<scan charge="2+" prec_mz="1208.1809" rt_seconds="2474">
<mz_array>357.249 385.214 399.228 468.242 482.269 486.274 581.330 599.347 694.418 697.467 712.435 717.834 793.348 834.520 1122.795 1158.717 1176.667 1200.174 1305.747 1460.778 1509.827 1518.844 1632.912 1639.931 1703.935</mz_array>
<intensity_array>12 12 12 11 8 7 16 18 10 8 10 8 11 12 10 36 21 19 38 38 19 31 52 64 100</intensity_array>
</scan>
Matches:
* LLGDVTIANGGVM(ox)PNIHNLLLPK (prob. 90%)
Formula: C108H183N29O31S | Share of listed intensity explained: 63% | Bonds covered: 10 of 22 | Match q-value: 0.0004 | Observed mass: 2414.347 Da | Stretches of unproven order: L1-D4, V5-T6, G10-V12, P14-I16, N18-L20, L21-K23
Annotated peaks:
  357.249 y3
  385.214 int(LGDV)
  399.228 b4
  581.330 b6-H2O
  599.347 b6
  694.418 b7-H2O
  697.467 y6
  712.435 b7
  834.520 y7
  1158.717 y10
  1305.747 y11
  1518.844 y14
  1632.912 y15
  1703.935 y16

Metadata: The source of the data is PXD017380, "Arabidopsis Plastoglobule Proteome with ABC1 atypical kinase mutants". Organism(s): Arabidopsis thaliana. Digestion protease: trypsin. The data come from Q Exactive.